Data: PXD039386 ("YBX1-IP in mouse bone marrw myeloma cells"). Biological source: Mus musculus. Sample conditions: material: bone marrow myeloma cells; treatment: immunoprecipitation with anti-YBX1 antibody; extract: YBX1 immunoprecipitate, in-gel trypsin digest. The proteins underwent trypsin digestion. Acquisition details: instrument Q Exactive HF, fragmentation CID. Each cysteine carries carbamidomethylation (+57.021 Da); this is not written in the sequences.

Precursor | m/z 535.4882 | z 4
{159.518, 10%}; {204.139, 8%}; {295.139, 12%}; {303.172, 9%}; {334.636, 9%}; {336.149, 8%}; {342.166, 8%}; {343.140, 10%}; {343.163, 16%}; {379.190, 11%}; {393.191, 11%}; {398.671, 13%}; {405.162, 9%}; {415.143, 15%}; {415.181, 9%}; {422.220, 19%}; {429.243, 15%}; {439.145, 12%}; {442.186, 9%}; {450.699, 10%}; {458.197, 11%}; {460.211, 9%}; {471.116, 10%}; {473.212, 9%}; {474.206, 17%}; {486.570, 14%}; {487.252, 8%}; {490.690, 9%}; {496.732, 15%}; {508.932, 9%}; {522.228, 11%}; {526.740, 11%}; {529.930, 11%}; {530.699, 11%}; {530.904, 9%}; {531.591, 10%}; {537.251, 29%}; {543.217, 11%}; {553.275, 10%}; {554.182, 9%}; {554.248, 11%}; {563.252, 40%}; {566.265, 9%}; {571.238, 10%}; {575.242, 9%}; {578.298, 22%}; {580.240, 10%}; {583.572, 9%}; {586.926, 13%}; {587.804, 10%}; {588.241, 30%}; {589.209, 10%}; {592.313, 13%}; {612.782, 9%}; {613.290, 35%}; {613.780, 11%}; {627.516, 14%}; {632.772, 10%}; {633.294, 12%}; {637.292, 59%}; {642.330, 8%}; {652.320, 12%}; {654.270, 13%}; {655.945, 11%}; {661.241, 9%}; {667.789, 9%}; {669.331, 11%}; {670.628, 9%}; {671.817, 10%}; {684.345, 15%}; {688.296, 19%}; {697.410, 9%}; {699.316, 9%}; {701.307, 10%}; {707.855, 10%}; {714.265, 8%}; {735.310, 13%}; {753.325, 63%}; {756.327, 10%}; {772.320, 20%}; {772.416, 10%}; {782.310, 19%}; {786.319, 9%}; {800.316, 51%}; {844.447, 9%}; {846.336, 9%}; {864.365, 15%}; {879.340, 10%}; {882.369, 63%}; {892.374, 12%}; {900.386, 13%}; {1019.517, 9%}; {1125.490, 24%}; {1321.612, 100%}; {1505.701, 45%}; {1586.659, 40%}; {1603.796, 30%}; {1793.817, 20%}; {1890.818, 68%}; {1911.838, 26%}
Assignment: ETDSDRNPVDKEDTDTSSK (99%)
PTMs: none | Bond coverage: 9 of 18 | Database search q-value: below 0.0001 | Protein: RNA binding motif protein 6 (Rbm6, S4R1W5) | Protein positions: 1031-1049 | Observed mass: 2137.924 Da | Order not fixed by the main ion series: T2-D3, S4-N7, D10-K11, D13-T14, T16-K19
Peak identities: 1321.61 (y12) | 1890.82 (y17-18) | 882.37 (y8) | 753.33 (y7) | 800.32 (b7-18) | 563.25 (y10^2) | 537.25 (y5) | 1125.49 (y10) | 1793.82 (y16) | 422.22 (y4) | 864.37 (y8-18) | 415.14 (b4-18) | 496.73 (y9-18^2) | 735.31 (y7-18) | 458.20 (b8^2) | 554.25 (y10-18^2) | 612.78 (y11^2) | 670.63 (y18^3) | 405.16 (internal-TDTS) | 473.21 (internal-SDRN)